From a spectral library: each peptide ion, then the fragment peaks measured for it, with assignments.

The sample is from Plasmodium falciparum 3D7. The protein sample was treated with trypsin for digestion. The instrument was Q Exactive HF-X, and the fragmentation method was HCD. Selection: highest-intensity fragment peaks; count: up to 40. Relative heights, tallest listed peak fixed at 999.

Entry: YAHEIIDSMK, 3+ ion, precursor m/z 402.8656
84.045,56 imm E-H2O
84.082,206 imm K-NH3
86.097,999 imm L/I
91.055,27
129.103,365 y1-H2O
136.076,414 imm Y
143.118,993
147.113,265 y1
171.113,237
209.104,104
215.104,209
215.735,87
238.129,167
240.135,80
297.157,90
308.186,66
311.173,54
347.195,73
365.185,116 y3
372.168,79 b3
393.240,63
474.305,154
475.307,257
480.212,184 y4
501.210,139 b4
519.279,59
545.345,68
546.347,134
590.316,273
614.286,72
615.371,37
632.373,211
633.377,793
687.333,33
705.344,315
835.427,40 y7
873.060,15
Posterior probability: 99%

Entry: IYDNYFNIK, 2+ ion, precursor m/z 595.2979
84.045,63
84.082,114 imm K-NH3
86.097,999 imm L/I
87.056,37 imm N
88.040,33 imm D
101.072,72
120.081,340 imm F
129.103,226 y1-H2O
131.071,75
136.076,652 imm Y
147.113,143 y1
200.103,55
214.600,90
249.160,393 a2
255.145,63
276.134,69
285.011,64
347.173,72
355.072,87
357.069,159
374.241,88 y3
393.141,85 int YDN
425.183,50 int NYF
458.200,25
521.310,105 y4
586.306,69
602.307,206
684.373,26 y5
693.379,29
715.392,91
733.376,31
764.411,25
798.416,81 y6
826.429,26
843.449,79
905.448,25
913.441,228 y7
915.463,24
990.522,76
1076.509,125 y8
Posterior probability: 99%

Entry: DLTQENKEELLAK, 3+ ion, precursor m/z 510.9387
110.072,242
120.081,230
129.103,438 y1-H2O
130.087,317 y1-NH3
147.113,358 y1
173.129,207
201.124,999 a2
218.150,175 y2
229.119,145 b2
230.114,108 int TQ
233.132,93
331.233,59 y3
374.173,119
385.712,31
407.262,56
444.314,38 y4
482.221,32
488.279,57
563.292,76
593.315,80
617.321,51
633.364,267
648.659,38
651.848,141 y11²⁺
744.382,60
745.428,129
752.404,51
760.314,87
770.413,83
842.385,38
846.376,53
874.439,37
883.377,54
884.392,30
899.455,66
945.453,35
998.521,66
999.511,34
1073.568,54 y9
1109.563,35
Posterior probability: 99%

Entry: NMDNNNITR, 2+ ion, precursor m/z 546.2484
84.082,447
86.097,244 imm L/I
87.056,179 a1
88.040,559 imm D
104.054,289 imm M
129.103,686
147.114,172
170.093,930
175.120,274 y1
187.145,264
213.161,94
215.839,191
218.097,604 a2
229.065,131 b2-NH3
246.092,186 b2
276.168,285 y2
318.178,141
327.067,65
361.118,69 b3
370.208,59
389.251,114 y3
396.224,59
414.235,82
431.264,77
448.233,97
476.227,103
495.778,75
496.283,76
519.269,478
617.340,141 y5
636.320,117
643.417,220
714.357,56 y6-NH3
731.385,361 y6
776.409,69
785.455,68
829.386,122 y7-NH3
846.410,999 y7
970.414,74
987.434,358
Posterior probability: 99%